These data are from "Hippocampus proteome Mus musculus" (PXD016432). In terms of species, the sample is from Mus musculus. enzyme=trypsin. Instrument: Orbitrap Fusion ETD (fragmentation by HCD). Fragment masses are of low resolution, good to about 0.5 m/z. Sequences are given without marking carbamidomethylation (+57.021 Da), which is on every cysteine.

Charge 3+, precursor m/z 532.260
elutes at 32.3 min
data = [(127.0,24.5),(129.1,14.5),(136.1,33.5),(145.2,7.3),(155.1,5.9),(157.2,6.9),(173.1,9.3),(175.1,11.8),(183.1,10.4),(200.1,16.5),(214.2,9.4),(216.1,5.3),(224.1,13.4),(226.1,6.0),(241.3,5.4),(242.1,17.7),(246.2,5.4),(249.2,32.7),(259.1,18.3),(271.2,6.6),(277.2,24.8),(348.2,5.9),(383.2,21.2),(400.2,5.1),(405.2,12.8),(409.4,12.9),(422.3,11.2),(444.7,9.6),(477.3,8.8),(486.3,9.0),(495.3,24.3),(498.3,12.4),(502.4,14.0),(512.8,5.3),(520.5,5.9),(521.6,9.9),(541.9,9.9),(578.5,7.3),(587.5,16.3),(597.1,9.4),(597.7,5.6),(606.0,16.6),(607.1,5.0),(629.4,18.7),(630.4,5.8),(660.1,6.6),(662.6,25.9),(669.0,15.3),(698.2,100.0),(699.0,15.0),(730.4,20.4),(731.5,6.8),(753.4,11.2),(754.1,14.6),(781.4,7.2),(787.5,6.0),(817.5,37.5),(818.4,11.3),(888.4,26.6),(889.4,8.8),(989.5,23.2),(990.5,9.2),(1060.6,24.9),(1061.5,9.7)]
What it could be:
- (+43.01)-SKYLATASTMDHAR	low
- SK(+43.01)YLATASTMDHAR	very low
The peaks do not settle the modification site.
From protein: Myelin basic protein (Mbp, P04370)
Taxon: Mus musculus
Neutral mass: 1593.758 Da
Explained peaks, taking the likeliest candidate: Y immonium (136.1); y1-H2O (157.2); y1 (175.1); y2 (246.2); b2 (259.1); y3 (383.2); y7-H2O²⁺ (400.2); y7²⁺ (409.4); b3 (422.3); y8²⁺ (444.7); y9-H2O²⁺ (486.3); y9²⁺ (495.3); y4 (498.3); y11²⁺ (587.5); y5 (629.4); y5 13C (630.4); y12²⁺ (669.0); y6 (730.4); y6 13C (731.5); y7 (817.5); y7 13C (818.4); y8 (888.4); y8 13C (889.4); y9 (989.5); y9 13C (990.5); y10 (1060.6); y10 13C (1061.5)